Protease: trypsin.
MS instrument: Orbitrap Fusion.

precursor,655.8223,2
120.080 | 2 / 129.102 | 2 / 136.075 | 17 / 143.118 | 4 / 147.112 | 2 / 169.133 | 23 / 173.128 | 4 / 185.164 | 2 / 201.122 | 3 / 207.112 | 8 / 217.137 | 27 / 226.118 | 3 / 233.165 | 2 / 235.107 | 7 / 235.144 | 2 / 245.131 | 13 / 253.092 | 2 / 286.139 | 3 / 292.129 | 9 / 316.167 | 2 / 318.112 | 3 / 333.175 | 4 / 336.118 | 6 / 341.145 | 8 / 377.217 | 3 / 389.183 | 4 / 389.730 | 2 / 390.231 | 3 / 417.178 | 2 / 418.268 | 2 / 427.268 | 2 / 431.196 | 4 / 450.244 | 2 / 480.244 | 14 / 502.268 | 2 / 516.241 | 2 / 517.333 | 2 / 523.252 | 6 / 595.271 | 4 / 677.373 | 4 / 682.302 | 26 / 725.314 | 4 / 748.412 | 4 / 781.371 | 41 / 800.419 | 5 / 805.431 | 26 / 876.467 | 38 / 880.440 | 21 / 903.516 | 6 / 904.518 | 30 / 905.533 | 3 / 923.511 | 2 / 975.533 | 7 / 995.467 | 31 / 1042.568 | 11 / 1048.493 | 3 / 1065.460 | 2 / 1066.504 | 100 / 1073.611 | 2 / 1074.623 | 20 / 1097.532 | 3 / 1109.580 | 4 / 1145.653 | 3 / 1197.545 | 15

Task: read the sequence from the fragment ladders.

The precursor is at m/z 655.8223, its charge is 2+, and its neutral mass is 1309.630 Da.

We read the y series from the C-terminus, starting from water plus a proton (19.018):
y1 147.112: +128.094 = K
y? 333.175: +186.063 = a gap consistent with W, or A + D, or E + G
y? 480.244: +147.069 = F
y? 595.271: +115.027 = D
y? 682.302: +87.031 = S
y? 781.371: +99.069 = V
y? 880.440: +99.069 = V
y? 995.467: +115.027 = D
y? 1066.504: +71.037 = A
y? 1197.545: +131.041 = M
Subtracting the last y ion from MH+: 113.09 = L/I

b ions: N-terminus first, starting mass one proton (1.007):
b2 245.131: +244.124 = a gap consistent with F + P, or L/I + M
b3 316.167: +71.036 = A
b4 431.196: +115.029 = D

Result: LMADVVSDF[186.063 Da]K, incomplete where a mass is shown. L = Leu or Ile.

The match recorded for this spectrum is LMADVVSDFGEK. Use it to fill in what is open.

The gap of 186.063 is GE, calculated 186.064.
The whole peptide comes to 1309.622 Da, against 1309.630 measured.

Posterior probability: 0.90
Marked peaks:
| m/z | ion |
|---|---|
| 120.080 | immonium F |
| 129.102 | y1-H2O |
| 147.112 | y1 |
| 217.137 | a2 |
| 245.131 | b2 |
| 286.139 | int(ADV) |
| 316.167 | b3 |
| 318.112 | int(MAD) |
| 333.175 | y3 |
| 417.178 | int(MADV) |
| 431.196 | b4 |
| 480.244 | y4 |
| 595.271 | y5 |
| 682.302 | y6 |
| 781.371 | y7 |
| 880.440 | y8 |
| 995.467 | y9 |
| 1048.493 | y10-H2O |
| 1066.504 | y10 |
| 1197.545 | y11 |